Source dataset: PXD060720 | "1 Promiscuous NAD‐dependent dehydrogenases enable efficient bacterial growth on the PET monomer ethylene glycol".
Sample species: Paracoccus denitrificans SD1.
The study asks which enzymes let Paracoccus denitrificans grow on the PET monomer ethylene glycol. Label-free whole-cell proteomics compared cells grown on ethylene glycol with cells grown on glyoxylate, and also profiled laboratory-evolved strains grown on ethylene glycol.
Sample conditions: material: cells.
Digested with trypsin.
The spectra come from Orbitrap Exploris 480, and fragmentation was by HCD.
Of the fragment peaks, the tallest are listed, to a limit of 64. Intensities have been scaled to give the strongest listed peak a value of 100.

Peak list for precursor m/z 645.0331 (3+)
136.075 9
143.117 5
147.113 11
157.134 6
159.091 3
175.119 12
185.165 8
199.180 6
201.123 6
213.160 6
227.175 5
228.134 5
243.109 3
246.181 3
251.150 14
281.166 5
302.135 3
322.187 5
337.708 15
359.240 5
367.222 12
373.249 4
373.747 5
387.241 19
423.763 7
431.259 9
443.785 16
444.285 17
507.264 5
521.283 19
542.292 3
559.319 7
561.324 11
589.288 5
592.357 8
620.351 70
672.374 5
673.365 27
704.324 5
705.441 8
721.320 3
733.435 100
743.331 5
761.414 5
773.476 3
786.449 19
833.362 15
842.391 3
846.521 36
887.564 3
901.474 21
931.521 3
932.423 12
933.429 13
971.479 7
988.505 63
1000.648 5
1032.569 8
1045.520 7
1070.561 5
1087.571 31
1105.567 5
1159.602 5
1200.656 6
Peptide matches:
* LHAAGAVLIVSDLNQNAVK, probability 99%
Formula: C85H145N25O26 | Monoisotopic mass: 1932.0793 Da | Precursor mass error: -0.9 ppm | Intensity explained: 67% | From protein: Glu/Leu/Phe/Val dehydrogenase, dimerization region (Pden_4625, A1BAZ4) | Residues: 194-212 | Taxon: Paracoccus denitrificans | Precursor neutral mass: 1932.077 Da
Marked peaks: 147.113 (y1), 185.165 (VL-28 internal), 199.180 (LI-28 internal), 213.160 (VL internal), 227.175 (LI internal), 228.134 (LN internal), 243.109 (NQ internal), 246.181 (y2), 251.150 (b2), 302.135 (VSD internal), 322.187 (b3), 367.222 (b8(2+)), 423.763 (b9(2+)), 431.259 (y4), 521.283 (b6), 542.292 (y5-17), 559.319 (y5), 592.357 (a7), 620.351 (b7), 673.365 (y6), 705.441 (a8), 733.435 (b8), 786.449 (y7), 846.521 (b9), 901.474 (y8), 971.479 (y9-17), 988.505 (y9), 1087.571 (y10), 1200.656 (y11)